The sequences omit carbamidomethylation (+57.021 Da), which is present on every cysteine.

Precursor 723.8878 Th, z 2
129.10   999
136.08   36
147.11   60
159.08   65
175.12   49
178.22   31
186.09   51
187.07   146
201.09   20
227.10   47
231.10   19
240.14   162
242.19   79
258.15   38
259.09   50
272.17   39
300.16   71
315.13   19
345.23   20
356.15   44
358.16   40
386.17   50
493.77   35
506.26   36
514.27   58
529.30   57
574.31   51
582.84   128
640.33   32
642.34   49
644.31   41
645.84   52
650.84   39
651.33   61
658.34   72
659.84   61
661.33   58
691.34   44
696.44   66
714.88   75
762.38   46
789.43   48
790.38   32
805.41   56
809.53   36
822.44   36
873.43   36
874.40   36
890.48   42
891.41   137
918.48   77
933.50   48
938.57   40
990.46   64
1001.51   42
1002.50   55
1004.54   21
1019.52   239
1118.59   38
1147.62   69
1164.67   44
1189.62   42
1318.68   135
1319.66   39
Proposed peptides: unidentified

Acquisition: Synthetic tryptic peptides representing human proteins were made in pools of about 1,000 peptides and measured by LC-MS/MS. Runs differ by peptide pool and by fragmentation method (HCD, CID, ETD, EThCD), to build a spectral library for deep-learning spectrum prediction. Conditions of this sample: run type: standard; material: synthetic tryptic peptide pool. Tandem mass spectra were obtained on Orbitrap Fusion ETD by means of HCD fragmentation. Origin: chemical peptide synthesis.